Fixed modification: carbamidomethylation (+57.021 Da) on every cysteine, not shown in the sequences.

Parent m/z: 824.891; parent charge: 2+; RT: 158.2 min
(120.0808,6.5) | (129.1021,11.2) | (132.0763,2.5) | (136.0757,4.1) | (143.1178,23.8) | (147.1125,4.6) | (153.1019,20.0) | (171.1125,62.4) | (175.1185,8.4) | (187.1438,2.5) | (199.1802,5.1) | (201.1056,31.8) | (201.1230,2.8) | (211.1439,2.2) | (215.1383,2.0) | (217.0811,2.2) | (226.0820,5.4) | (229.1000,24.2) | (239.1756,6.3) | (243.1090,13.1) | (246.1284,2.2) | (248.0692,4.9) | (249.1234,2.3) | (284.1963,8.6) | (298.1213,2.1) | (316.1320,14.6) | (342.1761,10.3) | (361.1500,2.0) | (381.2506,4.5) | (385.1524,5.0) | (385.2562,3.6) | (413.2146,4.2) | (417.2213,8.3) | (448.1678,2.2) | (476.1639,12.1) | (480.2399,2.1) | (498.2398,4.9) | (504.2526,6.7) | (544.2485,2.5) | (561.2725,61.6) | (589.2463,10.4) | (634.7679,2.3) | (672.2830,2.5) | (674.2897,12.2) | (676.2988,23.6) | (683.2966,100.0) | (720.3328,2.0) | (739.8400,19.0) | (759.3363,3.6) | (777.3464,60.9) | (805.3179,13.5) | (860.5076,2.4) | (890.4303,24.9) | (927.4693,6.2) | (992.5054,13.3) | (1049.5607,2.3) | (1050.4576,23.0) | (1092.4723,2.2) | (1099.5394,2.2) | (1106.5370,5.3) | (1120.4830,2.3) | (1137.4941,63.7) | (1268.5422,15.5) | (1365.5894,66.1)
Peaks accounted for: y1 +R 175.1185 | y4 +GAN 417.2213 | y5 +S 504.2526 | y6 +G 561.2725 | y7 +N[Deamidated] 676.2988 | y8 +T 777.3464 | y9 +I 890.4303 | y10 +C 1050.4576 | y11 +S 1137.4941 | y12 +M 1268.5422 | y12 2+ 634.7679 | y13 +P 1365.5894 | y13 2+ 683.2966 | y14 2+ +I 739.8400 | b2 +AV 171.1125 | b3 +I 284.1963 | b4 +P 381.2506 | y6-NH3 544.2485 | y8-H2O 759.3363 | y13-H2O 2+ 674.2897 | b2-H2O 153.1019 | a2 143.1178 | internal-IT-CO 187.1438 | internal-PM-CO 201.1056 | internal-IP 211.1439 | internal-IT 215.1383 | internal-TN[Deamidated] 217.0811 | internal-PM 229.1000 | internal-GAN 243.1090 | internal-SC 248.0692 | internal-PMS-H2O 298.1213 | internal-PMS 316.1320 | internal-PMSC 476.1639 | internal-PMSCI 589.2463
ID: AVIPMSCITN[Deamidated]GSGANR [99%]
PTMs: deamidation on N10
Molecular formula: C66H113N21O24S2
Monoisotopic mass: 1647.7709 Da
Explained intensity: 84%
Protein: Echinoderm microtubule-associated protein-like 4 (EML4, Q9HC35)
Taxon: Homo sapiens
Observed mass: 1647.767 Da
Order not shown by the fragments: A1-V2, G13-N15

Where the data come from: Source species: Homo sapiens. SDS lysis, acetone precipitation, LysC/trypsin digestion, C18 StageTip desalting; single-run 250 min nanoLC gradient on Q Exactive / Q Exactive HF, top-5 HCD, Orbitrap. Digestion was done with trypsin. Spectra were acquired by HCD fragmentation.